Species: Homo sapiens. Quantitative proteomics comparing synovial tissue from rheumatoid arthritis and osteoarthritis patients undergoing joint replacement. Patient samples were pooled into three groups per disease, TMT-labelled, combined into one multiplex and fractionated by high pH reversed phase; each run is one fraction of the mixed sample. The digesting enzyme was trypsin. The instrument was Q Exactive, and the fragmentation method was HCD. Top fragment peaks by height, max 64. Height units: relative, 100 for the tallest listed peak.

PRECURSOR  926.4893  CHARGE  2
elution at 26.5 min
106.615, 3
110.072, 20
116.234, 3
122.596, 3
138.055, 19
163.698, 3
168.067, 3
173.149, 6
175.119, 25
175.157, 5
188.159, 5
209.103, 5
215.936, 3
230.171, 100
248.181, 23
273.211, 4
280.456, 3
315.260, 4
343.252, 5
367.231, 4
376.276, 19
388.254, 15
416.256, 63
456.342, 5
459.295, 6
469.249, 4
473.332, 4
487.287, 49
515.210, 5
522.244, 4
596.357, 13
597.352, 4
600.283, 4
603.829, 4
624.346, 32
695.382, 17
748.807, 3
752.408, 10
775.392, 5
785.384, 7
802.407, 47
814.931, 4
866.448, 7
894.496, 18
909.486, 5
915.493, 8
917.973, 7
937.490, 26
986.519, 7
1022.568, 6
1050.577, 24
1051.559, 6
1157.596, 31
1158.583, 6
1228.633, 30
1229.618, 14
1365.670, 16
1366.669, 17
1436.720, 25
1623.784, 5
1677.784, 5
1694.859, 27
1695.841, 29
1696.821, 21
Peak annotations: 175.119 [y1] | 802.407 [y7] | 915.493 [y8] | 986.519 [y9] | 1157.596 [y11] | 1228.633 [y12] | 1365.670 [y13] | 416.256 [b1] | 487.287 [b2] | 624.346 [b3] | 695.382 [b4] | 752.408 [b5] | 866.448 [b6] | 937.490 [b7] | 469.249 [b7++] | 1050.577 [b8] | 1436.720 [b12] | 785.384 [y7-NH3] | 388.254 [a1] | 459.295 [a2] | 596.357 [a3] | 909.486 [a7] | 917.973 [p-NH3++] | 209.103 [int AH] | 515.210 [int PSSDQ] | 110.072 [imm H] | 230.171 [whole tag] | 1366.669 [y13 iso1]
ID: (tmt)-WAHAGNAIPSSDQIR [0.99]
Modifications: a TMT 6/10/11-plex tag on the N-terminus | Formula: C78[13C]4H127N24[15N]O24 | Monoisotopic mass: 1850.9590 Da | Precursor mass error: +2.7 ppm | Cleavages seen: 10 of 14 | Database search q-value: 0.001 | From protein: Protein ERGIC-53 (LMAN1, P49257) | Residues: 67-81 | Taxon: Homo sapiens | Measured neutral mass: 1850.964 Da | Residues whose order the peaks leave open: P9-D12, Q13-I14